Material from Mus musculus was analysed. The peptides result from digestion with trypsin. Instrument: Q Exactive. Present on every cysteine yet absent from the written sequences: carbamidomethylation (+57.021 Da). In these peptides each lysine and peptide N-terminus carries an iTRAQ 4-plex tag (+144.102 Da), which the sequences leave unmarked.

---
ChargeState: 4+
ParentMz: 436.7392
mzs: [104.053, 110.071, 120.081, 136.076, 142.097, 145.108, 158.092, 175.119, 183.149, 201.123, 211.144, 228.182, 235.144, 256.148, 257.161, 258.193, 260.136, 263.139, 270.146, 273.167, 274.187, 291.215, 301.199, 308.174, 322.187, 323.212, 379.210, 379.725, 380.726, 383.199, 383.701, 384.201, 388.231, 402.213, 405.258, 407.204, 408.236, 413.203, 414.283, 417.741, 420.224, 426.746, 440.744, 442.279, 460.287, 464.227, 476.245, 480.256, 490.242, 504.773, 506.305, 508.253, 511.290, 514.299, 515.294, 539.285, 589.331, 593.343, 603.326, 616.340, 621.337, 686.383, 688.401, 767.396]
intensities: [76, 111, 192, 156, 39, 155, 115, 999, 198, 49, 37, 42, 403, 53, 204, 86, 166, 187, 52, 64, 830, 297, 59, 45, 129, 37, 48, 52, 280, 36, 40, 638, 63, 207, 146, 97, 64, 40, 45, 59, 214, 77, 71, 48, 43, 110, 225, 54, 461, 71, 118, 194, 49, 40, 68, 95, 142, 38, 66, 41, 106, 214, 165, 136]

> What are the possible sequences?
WAHLDIAGVMTNK (prob. 0.99)

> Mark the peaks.
mz,ion
104.053,imm. M
110.071,imm. H
145.108,whole tag
270.146,b3²⁺
274.187,y1-NH3
291.215,y1
322.187,internal AHL
384.201,b5²⁺
388.231,y2-NH3
405.258,y2
440.744,b6²⁺
504.773,b8²⁺
506.305,y3
511.290,a3
539.285,b3
767.396,b5

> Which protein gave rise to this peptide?
Cytosol aminopeptidase (Lap3, Q9CPY7), residues 477 to 489.

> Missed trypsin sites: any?
Missed cleavages: none.